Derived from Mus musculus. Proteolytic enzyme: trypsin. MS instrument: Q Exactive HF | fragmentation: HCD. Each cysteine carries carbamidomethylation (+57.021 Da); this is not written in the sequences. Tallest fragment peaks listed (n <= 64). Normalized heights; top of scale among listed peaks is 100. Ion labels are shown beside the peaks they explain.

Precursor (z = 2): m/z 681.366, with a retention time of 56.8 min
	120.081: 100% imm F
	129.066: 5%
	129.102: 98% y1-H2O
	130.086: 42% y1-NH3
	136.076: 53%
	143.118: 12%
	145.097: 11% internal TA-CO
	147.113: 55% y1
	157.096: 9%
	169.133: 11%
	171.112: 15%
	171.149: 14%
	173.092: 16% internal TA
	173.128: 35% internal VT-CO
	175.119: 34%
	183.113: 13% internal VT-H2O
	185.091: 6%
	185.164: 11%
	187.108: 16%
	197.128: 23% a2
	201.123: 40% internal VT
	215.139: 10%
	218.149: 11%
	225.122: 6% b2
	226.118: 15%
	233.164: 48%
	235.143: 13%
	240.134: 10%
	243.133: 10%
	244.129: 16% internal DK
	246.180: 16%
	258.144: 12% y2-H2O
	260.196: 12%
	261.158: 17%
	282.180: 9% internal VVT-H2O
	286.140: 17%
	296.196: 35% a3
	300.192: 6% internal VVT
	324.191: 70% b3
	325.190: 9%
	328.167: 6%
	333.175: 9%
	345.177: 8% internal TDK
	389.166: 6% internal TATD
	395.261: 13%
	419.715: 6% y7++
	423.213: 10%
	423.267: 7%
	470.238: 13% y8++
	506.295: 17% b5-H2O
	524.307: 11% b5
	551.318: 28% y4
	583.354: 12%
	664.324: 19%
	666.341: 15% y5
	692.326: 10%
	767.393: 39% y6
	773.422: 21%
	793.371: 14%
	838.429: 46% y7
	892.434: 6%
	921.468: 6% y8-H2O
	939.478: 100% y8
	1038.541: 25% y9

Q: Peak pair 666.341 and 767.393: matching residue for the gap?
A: Between the peaks lies a gap of 101.052, matching threonine (T), for which the residue mass is 101.048.

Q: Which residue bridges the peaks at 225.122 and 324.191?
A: The residue mass of valine (V) is 99.068, which matches the gap of 99.069.

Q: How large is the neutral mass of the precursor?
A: First m/z − 1.00728, then × 2: 1360.717 Da.

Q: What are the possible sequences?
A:
* [Gln->pyro-Glu]-QLVVTATDKFEK: 99%

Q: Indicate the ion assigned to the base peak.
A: At m/z 939.478: y8, corresponding to the last 8 residues (TATDKFEK), charge 1+.